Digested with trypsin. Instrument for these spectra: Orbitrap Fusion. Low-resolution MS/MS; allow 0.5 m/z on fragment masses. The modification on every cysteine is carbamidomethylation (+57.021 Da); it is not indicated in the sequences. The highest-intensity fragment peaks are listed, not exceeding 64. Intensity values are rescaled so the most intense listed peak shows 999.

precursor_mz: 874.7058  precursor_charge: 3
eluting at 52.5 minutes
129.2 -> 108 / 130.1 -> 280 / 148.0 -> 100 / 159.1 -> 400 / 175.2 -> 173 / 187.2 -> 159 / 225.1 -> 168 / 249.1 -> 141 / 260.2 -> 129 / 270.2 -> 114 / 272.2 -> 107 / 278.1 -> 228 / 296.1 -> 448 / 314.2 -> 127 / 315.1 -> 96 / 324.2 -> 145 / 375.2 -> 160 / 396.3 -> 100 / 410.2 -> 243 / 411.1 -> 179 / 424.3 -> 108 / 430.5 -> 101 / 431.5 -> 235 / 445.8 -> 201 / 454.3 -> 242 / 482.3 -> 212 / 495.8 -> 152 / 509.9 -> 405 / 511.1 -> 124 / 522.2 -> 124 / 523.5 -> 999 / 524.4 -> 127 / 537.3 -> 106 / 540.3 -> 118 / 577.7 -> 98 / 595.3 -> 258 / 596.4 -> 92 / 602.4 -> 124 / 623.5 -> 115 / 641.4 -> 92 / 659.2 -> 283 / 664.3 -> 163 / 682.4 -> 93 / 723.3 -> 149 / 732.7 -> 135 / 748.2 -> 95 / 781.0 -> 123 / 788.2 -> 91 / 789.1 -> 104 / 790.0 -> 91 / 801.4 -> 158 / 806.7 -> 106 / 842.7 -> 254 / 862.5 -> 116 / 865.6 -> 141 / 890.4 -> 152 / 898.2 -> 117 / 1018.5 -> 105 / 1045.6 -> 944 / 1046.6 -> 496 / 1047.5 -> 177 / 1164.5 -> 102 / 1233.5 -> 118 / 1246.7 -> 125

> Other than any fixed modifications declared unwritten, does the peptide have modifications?
Nope.

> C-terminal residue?
Residue: glutamate (E).

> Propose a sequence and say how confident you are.
ASHWLSHAQWTDNWNEHGTDTE, almost certain

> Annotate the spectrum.
296.1 [b3] | 509.9 [b9++] | 659.2 [y6 or y11++] | 130.1 [y1-H2O] | 595.3 [b5] | 410.2 [b7++] | 454.3 [a4] | 278.1 [b3-H2O] | 482.3 [b4] | 445.8 [b8++] | 664.3 [b6-H2O] | 801.4 [b7-H2O] | 890.4 [b8] | 249.1 [y2] | 522.2 [y5] | 1018.5 [b9] | 1164.5 [y19++] | 148.0 [y1] | 682.4 [b6] | 596.4 [b5 iso1] | 788.2 [y7]

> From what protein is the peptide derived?
N5-carboxyaminoimidazole ribonucleotide synthase (purK, I7FHE6), residues 390 to 411.

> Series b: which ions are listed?
b3, b4, b5, b6, b7, b8 and b9.